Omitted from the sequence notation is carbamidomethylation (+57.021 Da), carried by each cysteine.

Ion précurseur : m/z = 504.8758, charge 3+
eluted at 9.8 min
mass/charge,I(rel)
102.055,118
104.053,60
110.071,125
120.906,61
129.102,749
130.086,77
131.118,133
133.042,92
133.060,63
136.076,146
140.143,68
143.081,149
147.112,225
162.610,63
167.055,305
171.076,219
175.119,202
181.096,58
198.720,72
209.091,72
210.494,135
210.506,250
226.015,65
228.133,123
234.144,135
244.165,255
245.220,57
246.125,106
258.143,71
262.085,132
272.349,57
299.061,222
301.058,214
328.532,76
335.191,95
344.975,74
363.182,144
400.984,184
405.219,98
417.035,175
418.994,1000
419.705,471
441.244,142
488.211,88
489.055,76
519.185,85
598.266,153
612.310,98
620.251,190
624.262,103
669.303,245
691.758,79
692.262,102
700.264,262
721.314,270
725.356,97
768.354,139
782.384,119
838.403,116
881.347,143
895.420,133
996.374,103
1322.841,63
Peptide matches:
1. LCDKDCPCETSK (prob. 99%)
Molecular formula: C58H97N17O24S3
Calculated mass: 1511.6055 Da
Precursor mass error: +0.1 ppm
Protein match: Sarcoplasmic reticulum histidine-rich calcium-binding protein-like (LOC116286863, A0A6P8H0V3)
Residues: 85-96
Precursor neutral mass: 1511.606 Da
Residues the ladder does not order: D3-K4, C8-E9
Fragment assignments: y1-H2O at 129.102 | y6 at 721.314 | y11 2+ at 700.264 | y1 at 147.112 | y10 2+ at 620.251 | y7 at 881.347 | y2 at 234.144 | immonium E at 102.055 | a2 at 246.125 | y8 at 996.374 | y5 at 624.262 | y11-NH3 2+ isotope at 692.262 | y3 at 335.191 | immonium C(cam) at 133.042 | y11-NH3 2+ at 691.758 | y1-NH3 at 130.086
Another precursor seems to contribute: AGVLAGHDNR/2 at m/z 505.26, with y1 at 175.119 | b3 at 228.133 | y5 at 598.266 | y6 at 669.303 | y7 at 782.384

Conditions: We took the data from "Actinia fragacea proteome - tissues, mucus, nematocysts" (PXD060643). Sampled organism(s): Actinia fragacea. Experimental condition: material: nematocysts; extract: SDT buffer protein extract, trypsin digest. Enzyme used for proteolysis: trypsin. The experiment used Q Exactive HF as its mass spectrometer.